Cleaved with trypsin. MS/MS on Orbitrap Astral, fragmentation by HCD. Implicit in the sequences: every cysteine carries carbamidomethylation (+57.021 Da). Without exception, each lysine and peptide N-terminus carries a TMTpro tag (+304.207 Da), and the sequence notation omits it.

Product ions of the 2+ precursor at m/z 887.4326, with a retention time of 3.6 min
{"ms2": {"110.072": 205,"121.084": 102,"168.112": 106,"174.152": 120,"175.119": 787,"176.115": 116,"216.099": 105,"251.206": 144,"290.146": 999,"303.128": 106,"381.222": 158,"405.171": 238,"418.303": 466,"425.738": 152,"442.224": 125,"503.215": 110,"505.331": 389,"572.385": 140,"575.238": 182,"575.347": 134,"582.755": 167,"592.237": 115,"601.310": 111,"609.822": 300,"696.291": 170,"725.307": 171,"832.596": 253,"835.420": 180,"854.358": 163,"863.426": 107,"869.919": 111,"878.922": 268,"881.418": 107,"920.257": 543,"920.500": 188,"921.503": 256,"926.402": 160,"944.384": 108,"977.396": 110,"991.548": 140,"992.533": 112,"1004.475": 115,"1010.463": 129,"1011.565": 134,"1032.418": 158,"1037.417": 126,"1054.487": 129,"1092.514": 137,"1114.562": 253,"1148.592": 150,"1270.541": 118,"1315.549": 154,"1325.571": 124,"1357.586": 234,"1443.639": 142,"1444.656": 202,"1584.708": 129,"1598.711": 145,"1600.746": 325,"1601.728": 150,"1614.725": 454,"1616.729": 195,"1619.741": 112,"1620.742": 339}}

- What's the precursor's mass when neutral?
  Neutral mass: 1772.851 Da; formula: (m/z − 1.00728) × 2.

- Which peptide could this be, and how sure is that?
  {"LSSQEAASSFGDDR": "99%"}

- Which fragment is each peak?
  175.119 = y1, 290.146 = y2, 303.128 = SSQ internal, 405.171 = y3, 418.303 = b1, 505.331 = b2, 582.755 = y11-H2O^2, 592.237 = y5-NH3, 696.291 = y6, 854.358 = y8, 878.922 = precursor-NH3^2, 920.500 = b6, 991.548 = b7, 1037.417 = y10-NH3, 1148.592 = b9-NH3

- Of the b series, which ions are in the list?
  b1, b2, b6 and b7.

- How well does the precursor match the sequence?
  From the calculated m/z, 887.4324, an error of +0.3 ppm follows.